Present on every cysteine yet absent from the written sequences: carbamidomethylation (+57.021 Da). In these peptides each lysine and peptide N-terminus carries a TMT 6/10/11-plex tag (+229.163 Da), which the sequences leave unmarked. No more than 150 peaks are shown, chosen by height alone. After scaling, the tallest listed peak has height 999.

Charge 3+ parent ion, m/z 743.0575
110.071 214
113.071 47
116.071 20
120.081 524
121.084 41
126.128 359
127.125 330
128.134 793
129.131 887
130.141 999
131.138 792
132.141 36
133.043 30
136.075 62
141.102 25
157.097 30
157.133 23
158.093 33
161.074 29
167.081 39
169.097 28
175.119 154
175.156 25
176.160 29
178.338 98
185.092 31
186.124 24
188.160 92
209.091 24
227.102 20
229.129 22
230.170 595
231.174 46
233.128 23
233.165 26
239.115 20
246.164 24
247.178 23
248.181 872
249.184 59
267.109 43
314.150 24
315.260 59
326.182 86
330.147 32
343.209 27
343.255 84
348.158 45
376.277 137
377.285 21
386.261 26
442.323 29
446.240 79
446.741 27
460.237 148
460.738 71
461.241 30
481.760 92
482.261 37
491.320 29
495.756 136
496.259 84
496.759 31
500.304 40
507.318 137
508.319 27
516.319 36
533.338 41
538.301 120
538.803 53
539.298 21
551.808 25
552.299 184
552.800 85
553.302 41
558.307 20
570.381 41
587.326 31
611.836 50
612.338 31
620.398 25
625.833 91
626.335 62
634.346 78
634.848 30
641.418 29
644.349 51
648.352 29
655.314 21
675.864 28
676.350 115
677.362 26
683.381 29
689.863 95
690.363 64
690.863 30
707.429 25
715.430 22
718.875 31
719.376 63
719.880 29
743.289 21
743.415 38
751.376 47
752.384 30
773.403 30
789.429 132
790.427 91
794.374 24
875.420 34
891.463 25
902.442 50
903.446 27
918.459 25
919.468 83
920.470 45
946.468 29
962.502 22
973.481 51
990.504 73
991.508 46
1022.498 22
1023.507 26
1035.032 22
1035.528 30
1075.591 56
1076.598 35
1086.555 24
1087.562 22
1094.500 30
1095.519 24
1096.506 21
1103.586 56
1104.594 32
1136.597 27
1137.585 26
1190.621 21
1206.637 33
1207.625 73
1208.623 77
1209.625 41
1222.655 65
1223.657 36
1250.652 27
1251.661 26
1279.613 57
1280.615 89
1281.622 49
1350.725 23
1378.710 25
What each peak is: 533.338 (b2); 919.468 (b5); 460.237 (b5^2+); 990.504 (b6); 495.756 (b6^2+); 1103.586 (b7); 552.299 (b7^2+); 1250.652 (b8); 625.833 (b8^2+); 1378.710 (b9); 689.863 (b9^2+); 516.319 (b2-NH3); 676.350 (b3-NH3); 773.403 (b4-NH3); 902.442 (b5-NH3); 973.481 (b6-NH3); 1086.555 (b7-NH3); 1075.591 (a7); 1222.655 (a8); 1350.725 (a9); 461.241 (int. EAIF); 120.081 (F immonium); 133.043 (C(cam) immonium); 230.170 (whole tag); 126.128 (reporter ion); 127.125 (reporter ion); 128.134 (reporter ion); 129.131 (reporter ion); 130.141 (reporter ion); 131.138 (reporter ion); 121.084 (F immonium isotope); 132.141 (reporter ion isotope); 231.174 (whole tag isotope); 460.738 (b5^2+ isotope); 496.259 (b6^2+ isotope); 496.759 (b6^2+ 2nd isotope); 552.800 (b7^2+ isotope); 553.302 (b7^2+ 2nd isotope); 626.335 (b8^2+ isotope); 690.363 (b9^2+ isotope); 690.863 (b9^2+ 2nd isotope); 903.446 (b5-NH3 isotope); 920.470 (b5 isotope); 991.508 (b6 isotope); 1076.598 (a7 isotope); 1087.562 (b7-NH3 isotope); 1104.594 (b7 isotope); 1223.657 (a8 isotope); 1251.661 (b8 isotope)
Putative IDs: {"FRCPEAIFQPSFLGIES": "40%"}
Observed mass: 2226.151 Da

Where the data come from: The sample is from Homo sapiens. The sample: material: lower extremity artery. Enzymatic digestion was performed using trypsin. For these measurements the instrument was TripleTOF 5600 and fragmentation was done by HCD.